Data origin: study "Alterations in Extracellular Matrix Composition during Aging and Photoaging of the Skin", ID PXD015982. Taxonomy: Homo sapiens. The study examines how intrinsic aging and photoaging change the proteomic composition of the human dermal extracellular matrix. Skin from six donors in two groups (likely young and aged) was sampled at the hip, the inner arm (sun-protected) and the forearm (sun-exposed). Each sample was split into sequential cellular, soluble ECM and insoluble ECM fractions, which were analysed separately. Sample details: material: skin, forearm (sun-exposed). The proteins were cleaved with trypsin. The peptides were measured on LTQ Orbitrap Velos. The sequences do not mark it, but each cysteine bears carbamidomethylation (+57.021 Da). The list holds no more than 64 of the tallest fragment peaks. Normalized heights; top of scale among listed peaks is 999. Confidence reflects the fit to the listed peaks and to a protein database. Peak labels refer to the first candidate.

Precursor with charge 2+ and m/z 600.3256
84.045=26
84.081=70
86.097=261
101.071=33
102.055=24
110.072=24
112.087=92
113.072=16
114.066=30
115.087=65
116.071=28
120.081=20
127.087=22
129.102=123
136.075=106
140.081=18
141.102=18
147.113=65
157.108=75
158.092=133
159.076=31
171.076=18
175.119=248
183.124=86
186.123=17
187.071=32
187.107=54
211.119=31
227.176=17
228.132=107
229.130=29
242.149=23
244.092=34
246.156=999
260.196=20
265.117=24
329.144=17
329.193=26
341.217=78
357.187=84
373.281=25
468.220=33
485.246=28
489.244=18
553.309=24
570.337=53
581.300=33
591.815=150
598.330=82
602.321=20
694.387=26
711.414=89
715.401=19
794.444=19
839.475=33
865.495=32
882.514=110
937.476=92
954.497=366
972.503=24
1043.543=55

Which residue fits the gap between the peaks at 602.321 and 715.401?
The peaks are 113.080 apart, matching leucine or isoleucine (L/I) with residue mass 113.084.

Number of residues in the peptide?
Number of residues: 10.

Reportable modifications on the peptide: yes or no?
The answer is no.

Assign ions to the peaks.
- y1 +R, 175.12
- y2 +A, 246.16
- y4 +QD, 489.24
- y5 +L, 602.32
- y6 +L, 715.40
- y8 +EQ, 972.50
- y9 +A, 1043.54
- b3 +RAE, 357.19
- b4 +Q, 485.25
- b5 +L, 598.33
- b6 +L, 711.41
- b7 +Q, 839.48
- b8 +D, 954.50
- y1-H2O, 157.11
- y1-NH3, 158.09
- y2-NH3, 229.13
- b2-NH3, 211.12
- b4-NH3, 468.22
- b5-NH3, 581.30
- b6-NH3, 694.39
- b8-NH3, 937.48
- a3, 329.19
- a5, 570.34
- prec-NH3++, 591.82
- int. DA-CO, 159.08
- int. DA, 187.07
- int. LL, 227.18
- int. QL, 242.15
- int. QD, 244.09
- int. AEQ, 329.14
- Imm-E-H2O, 84.05
- Imm-L/I, 86.10
- Imm-Q, 101.07
- Imm-E, 102.06
- Imm-R-NH3, 112.09

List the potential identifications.
  RAEQLLQDAR | confident, 99%